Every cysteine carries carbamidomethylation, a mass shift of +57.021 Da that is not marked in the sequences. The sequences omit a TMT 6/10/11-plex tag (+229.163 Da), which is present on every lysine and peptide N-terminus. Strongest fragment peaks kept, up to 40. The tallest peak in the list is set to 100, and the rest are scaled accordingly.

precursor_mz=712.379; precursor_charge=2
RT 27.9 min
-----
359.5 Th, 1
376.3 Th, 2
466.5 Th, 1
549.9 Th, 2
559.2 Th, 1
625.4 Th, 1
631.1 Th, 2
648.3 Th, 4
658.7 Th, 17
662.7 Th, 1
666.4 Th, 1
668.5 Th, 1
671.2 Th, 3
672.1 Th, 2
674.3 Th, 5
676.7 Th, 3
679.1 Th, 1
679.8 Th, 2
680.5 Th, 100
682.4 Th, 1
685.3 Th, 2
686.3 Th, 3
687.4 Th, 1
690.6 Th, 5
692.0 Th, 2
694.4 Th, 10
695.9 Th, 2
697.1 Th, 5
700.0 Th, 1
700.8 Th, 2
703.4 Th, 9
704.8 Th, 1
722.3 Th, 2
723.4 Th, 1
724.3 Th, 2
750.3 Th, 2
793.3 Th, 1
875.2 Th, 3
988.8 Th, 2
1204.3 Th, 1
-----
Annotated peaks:
y1	376.3
y4	750.3
b4	674.3
precursor-H2O^2	703.4
Best candidate: EAEDM[+15.9949]VQK, 90%
Modified residues: oxidation on M5; Chemical formula: C54[13C]8H104N12[15N]2O21S; Monoisotopic mass: 1422.7430 Da; Explained intensity: 9%; Bond coverage: 2 of 7; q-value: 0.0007; Protein: Mitotic spindle assembly checkpoint protein MAD1 (MAD1L1, Q9Y6D9); Location: 437-444; Measured neutral mass: 1422.743 Da; Residues whose order the peaks leave open: E1-D4, M5-Q7

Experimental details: Sampled organism(s): Homo sapiens. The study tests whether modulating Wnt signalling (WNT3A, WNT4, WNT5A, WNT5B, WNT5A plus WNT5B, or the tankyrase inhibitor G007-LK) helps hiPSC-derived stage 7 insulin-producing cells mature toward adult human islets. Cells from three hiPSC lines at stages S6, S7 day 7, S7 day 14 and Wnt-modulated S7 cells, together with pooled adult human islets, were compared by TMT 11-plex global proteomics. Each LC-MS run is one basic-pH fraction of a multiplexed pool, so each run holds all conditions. Recorded for this sample: run type: fraction series; material: hiPSC-derived pancreatic endocrine cells and adult pancreatic islets (mixed in TMT pool); extract: basic pH reversed-phase peptide fraction. Digested with trypsin. Fragmentation by CID; spectra measured on Orbitrap Fusion. Fragment masses are of low resolution, good to about 0.5 m/z.